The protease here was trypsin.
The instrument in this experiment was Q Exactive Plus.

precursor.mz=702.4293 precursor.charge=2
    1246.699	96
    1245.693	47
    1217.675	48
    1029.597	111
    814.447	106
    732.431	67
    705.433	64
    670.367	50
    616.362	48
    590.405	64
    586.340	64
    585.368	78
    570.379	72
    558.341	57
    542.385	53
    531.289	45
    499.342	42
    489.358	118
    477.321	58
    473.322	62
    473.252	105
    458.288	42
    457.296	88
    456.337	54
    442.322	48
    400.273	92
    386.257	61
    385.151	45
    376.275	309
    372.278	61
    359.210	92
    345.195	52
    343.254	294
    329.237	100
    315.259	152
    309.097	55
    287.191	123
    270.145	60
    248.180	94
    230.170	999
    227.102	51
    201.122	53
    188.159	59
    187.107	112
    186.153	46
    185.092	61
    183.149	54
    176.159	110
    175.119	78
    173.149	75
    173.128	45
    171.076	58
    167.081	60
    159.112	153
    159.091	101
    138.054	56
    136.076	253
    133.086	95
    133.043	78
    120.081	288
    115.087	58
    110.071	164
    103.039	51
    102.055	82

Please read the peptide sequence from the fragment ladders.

From precursor m/z 702.4293 and charge 2+, the neutral mass comes to 1402.844 Da.

y series, C-terminal residue first, counted from water plus a proton (19.018):
y1 376.275: +357.257 = K(+229.16)
y2 477.321: +101.046 = T
y3 590.405: +113.084 = L/I
y4 705.433: +115.028 = D
MH+ - last y ion: 698.42 = an unread stretch

For the b series, read from the N-terminus and start from a proton (1.007):
b1 359.210: +358.203 = E with the terminal +229.16
b2 473.252: +114.042 = N
b3 586.340: +113.088 = L/I
b5 814.447: +228.107 = a mass that would fit D + L/I, or E + V, or M + P
What is left from the last b ion to MH+ less water: 571.39 = an unread stretch

From b 586.340, y 705.433 and the neutral mass: 113.09 = L/I

Match: [TMT6plex]-ENIIDLTK[TMT6plex], calculated mass 1402.844 Da. Note that the steps do not separate L from I.

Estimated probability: 0.99
Ions assigned:
102.055  immonium E
230.170  whole tag
359.210  b1
376.275  y1
457.296  y6-H2O++
473.252  b2
477.321  y2
558.341  a3
586.340  b3
590.405  y3
705.433  y4
814.447  b5